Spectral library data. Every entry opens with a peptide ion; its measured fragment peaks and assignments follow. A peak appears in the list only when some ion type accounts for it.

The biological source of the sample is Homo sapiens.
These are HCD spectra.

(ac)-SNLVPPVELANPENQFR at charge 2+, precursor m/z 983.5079
175.120/2.4 [y1]  197.129/1.1 [int. VP]  226.083/19.1 [b2-H2O]
244.094/20.8 [b2]  294.182/2.8 [int. VPP]  326.172/1.2 [int. PVE]
329.183/30.6 [a3]  339.168/1.1 [b3-H2O]  357.178/69.9 [b3]
423.225/4.5 [int. PPVE]  456.247/11.8 [b4]  536.310/3.7 [int. PPVEL]
564.291/2.6 [y4]  607.348/4.0 [int. PPVELA]  632.339/1.3 [b6-H2O]
707.359/2.5 [y12^2]  707.865/2.7 [y12^2 13C]  755.889/96.8 [y13^2]
756.390/100.0 [y13^2 13C]  773.362/1.3 [y6-NH3]  790.387/13.1 [y6]
887.409/1.1 [y7-NH3]  904.429/6.1 [y7]  975.470/5.3 [y8]
1088.552/3.8 [y9]  1217.597/4.9 [y10]  1316.657/1.3 [y11]
1317.667/1.3 [y11 13C]  1413.719/4.3 [y12]  1493.756/3.1 [y13-NH3]
1510.771/77.8 [y13]  1609.849/1.2 [y14]  1610.858/1.4 [y14 13C]
Assignment confidence: 99%

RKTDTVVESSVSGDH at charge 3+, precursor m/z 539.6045
156.078/19.0 [y1]  201.124/7.8 [int. TV]  229.120/18.4 [int. VE]
328.128/25.3 [y3]  342.198/40.1 [b6-H2O^2]  351.204/39.8 [b6^2]
400.739/43.7 [b7^2]  415.161/86.9 [y4]  458.707/16.4 [y9^2]
465.259/30.9 [b8^2]  501.281/21.3 [b4]  508.776/16.9 [b9^2]
514.229/34.9 [y5]  533.600/47.0 [parent-H2O^3]  533.937/51.4 [parent-H2O^3 13C]
552.294/7.8 [b10^2]  592.819/6.7 [b11-H2O^2]  601.263/44.6 [y6]
688.295/100.0 [y7]  701.401/60.0 [b6]  799.324/17.8 [y8-H2O]
800.469/19.8 [b7]  817.340/84.5 [y8]  916.406/29.6 [y9]
929.516/7.4 [b8]
Assignment confidence: 99%

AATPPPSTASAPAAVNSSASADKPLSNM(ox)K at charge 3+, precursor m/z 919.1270
129.102/25.9 [y1-H2O]  143.082/18.9 [b2]  226.119/21.7 [b3-H2O]
244.129/34.6 [b3]  408.191/20.0 [y3]  474.743/35.7 [y8^2]
553.779/16.8 [y10^2]  641.362/44.9 [y6-CH4SO]  705.361/99.5 [y6]
733.347/21.0 [y14^2]  833.455/31.8 [y7]  838.082/90.4 [y26^3]
902.448/37.6 [y18^2]  948.480/100.0 [y8]  1019.522/24.8 [y9]
1042.555/23.2 [y10-CH4SO]  1106.554/49.3 [y10]  1159.567/35.0 [y24^2]
1176.099/34.3 [y25-CH4SO^2]  1177.587/24.8 [y11]  1208.094/71.6 [y25^2]
1256.622/23.6 [y26^2]  1264.620/30.0 [y12]  1351.648/24.6 [y13]
1401.696/29.7 [y14-CH4SO]  1447.675/17.0 [y14-H2O]  1465.695/25.0 [y14]
1466.699/25.2 [y14 13C]
Assignment confidence: 99%

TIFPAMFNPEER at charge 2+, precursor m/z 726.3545
120.081/30.5 [imm F]  141.102/15.1 [int. PA-CO]  169.097/29.2 [int. PA]
175.119/11.1 [y1]  187.144/100.0 [a2]  215.139/51.1 [b2]
300.138/13.3 [int. PAM]  304.162/14.2 [y2]  530.257/27.0 [y4]
545.753/17.1 [y9^2]  644.299/19.0 [y5]  791.368/41.3 [y6]
922.409/35.6 [y7]  993.446/40.1 [y8]  1090.499/93.9 [y9]
1237.568/26.0 [y10]
Assignment confidence: 99%

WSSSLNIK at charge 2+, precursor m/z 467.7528
129.102/14.8 [y1-H2O]  130.086/13.1 [y1-NH3]  147.113/21.0 [y1]
159.092/100.0 [imm W]  200.139/2.0 [int. LN-CO]  228.134/4.7 [int. LN]
246.124/11.1 [a2]  260.197/15.2 [y2]  274.118/16.0 [b2]
315.167/3.1 [int. SLN]  343.141/4.2 [b3-H2O]  357.212/3.3 [y3-NH3]
374.241/23.2 [y3]  402.199/5.2 [int. SSLN]  459.243/2.7 [parent-NH3^2]
487.325/3.5 [y4]  556.348/3.5 [y5-H2O]  574.359/33.7 [y5]
661.388/74.0 [y6]  748.420/63.0 [y7]
Assignment confidence: 99%

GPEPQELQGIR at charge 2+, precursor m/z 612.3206
127.087/35.0 [a2]  155.081/48.8 [b2]  175.119/14.4 [y1]
209.090/1.3 [int. PE-H2O]  226.118/11.4 [int. PQ]  227.103/4.5 [int. PE]
256.129/10.4 [a3]  258.109/4.8 [int. QE]  266.113/5.5 [b3-H2O]
284.124/40.0 [b3]  288.204/1.3 [y2]  337.150/1.8 [int. EPQ-H2O]
345.224/22.7 [y3]  355.162/5.2 [int. EPQ]  371.193/1.8 [int. QEL]
462.252/4.5 [y8-NH3^2]  470.764/30.7 [y8^2]  473.284/17.4 [y4]
586.368/19.4 [y5]  715.410/17.1 [y6]  843.465/8.4 [y7]
940.520/100.0 [y8]  1051.547/2.0 [y9-H2O]  1069.563/7.7 [y9]
Assignment confidence: 99%